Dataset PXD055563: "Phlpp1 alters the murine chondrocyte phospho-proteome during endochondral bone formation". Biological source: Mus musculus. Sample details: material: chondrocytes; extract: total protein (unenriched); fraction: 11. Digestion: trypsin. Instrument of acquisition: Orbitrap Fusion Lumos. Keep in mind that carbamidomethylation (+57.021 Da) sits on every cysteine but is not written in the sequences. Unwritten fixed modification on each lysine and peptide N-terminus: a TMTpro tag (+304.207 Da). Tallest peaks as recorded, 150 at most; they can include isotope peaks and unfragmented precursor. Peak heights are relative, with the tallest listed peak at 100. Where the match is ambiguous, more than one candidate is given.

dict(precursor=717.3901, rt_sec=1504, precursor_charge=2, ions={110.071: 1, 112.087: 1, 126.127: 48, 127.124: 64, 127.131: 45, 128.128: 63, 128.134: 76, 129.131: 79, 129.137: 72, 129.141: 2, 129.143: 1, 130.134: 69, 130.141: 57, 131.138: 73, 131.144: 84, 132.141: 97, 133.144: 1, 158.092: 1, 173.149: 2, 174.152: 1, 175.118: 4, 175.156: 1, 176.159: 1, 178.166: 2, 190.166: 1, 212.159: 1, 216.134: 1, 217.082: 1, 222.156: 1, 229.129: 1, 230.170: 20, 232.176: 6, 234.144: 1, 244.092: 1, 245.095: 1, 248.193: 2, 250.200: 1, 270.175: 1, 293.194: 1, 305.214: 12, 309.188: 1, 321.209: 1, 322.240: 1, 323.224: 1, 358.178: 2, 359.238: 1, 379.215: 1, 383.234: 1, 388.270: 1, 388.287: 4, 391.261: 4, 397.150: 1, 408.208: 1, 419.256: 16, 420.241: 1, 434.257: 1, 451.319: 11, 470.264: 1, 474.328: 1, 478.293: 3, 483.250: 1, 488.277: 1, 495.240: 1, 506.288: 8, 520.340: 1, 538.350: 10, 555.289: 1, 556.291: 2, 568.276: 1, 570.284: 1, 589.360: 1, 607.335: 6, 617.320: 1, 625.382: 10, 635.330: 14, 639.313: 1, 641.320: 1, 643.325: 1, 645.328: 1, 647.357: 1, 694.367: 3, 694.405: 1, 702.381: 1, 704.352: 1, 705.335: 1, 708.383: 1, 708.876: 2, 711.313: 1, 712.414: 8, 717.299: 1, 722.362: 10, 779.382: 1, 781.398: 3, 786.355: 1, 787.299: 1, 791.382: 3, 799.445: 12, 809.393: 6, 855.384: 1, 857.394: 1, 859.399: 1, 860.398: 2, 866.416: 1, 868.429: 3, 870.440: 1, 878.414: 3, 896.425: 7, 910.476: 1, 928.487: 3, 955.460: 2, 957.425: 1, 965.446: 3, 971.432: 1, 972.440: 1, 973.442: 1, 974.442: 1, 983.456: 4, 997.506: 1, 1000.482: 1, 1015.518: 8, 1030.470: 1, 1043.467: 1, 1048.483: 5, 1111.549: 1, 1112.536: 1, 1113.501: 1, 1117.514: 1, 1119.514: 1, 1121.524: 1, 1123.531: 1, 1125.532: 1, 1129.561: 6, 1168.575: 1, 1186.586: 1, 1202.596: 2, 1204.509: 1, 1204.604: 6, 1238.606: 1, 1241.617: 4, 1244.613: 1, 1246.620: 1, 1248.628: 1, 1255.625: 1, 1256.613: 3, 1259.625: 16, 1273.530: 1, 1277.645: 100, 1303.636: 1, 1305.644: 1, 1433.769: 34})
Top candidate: NSESSSSK
Certainty: 0.99
Mods: only the fixed ones; Precursor error: +0.1 ppm; Matched intensity: 81%; Backbone bonds with an ion: 7 of 7; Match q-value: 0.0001; Species: Mus musculus; Residues the ladder does not order: none
Annotated peaks:
126.127	reporter
127.124	reporter
127.131	reporter
128.128	reporter
128.134	reporter
129.131	reporter
129.137	reporter
129.141	reporter
129.143	reporter
130.134	reporter
130.141	reporter
131.138	reporter
131.144	reporter
132.141	reporter
133.144	reporter
305.214	intact tag
391.261	a1
419.256	b1
451.319	y1
478.293	a2
488.277	b2-H2O
506.288	b2
520.340	y2-H2O
538.350	y2
607.335	a3
617.320	b3-H2O
625.382	y3
635.330	b3
694.367	a4
694.405	y4-H2O
704.352	b4-H2O
705.335	b4-NH3
708.383	precursor-H2O^2
708.876	precursor-NH3^2
712.414	y4
722.362	b4
781.398	a5
791.382	b5-H2O
799.445	y5
809.393	b5
868.429	a6
878.414	b6-H2O
896.425	b6
910.476	y6-H2O
928.487	y6
955.460	a7
965.446	b7-H2O
983.456	b7
997.506	y7-H2O
1015.518	y7
1433.769	precursor